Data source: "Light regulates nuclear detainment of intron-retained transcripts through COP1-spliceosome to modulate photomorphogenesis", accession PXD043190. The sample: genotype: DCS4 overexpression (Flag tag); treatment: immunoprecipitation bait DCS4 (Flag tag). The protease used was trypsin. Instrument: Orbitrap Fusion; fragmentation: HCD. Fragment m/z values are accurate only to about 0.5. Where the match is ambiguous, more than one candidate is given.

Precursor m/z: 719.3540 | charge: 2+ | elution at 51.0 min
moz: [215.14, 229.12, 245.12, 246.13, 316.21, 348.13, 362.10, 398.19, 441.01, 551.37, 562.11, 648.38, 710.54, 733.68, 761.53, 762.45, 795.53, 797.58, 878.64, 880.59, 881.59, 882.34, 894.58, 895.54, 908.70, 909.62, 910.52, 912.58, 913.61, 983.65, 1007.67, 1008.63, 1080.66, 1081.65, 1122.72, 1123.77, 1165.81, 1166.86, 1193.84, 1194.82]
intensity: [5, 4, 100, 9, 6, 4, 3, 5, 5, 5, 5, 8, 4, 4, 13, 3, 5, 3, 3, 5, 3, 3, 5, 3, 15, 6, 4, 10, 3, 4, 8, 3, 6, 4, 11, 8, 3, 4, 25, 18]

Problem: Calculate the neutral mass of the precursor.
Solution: 1436.693 Da, found by subtracting 1.00728 from the m/z and multiplying the difference by 2.

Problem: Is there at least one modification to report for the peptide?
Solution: No.

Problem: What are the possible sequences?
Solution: LPHGDQLFVDAPE (prob. 99%)

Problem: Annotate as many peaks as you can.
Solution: 245.12 y2; 1193.84 b11; 1194.82 b11 13C; 908.70 b8; 761.53 b7; 1122.72 b10; 648.38 b6; 1007.67 b9; 1123.77 b10 13C; 909.62 b8 13C; 316.21 y3; 880.59 a8; 710.54 p-18^2; 762.45 b7 13C; 1165.81 a11; 1008.63 b9 13C

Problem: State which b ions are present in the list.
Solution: b6, b7, b8, b9, b10 and b11.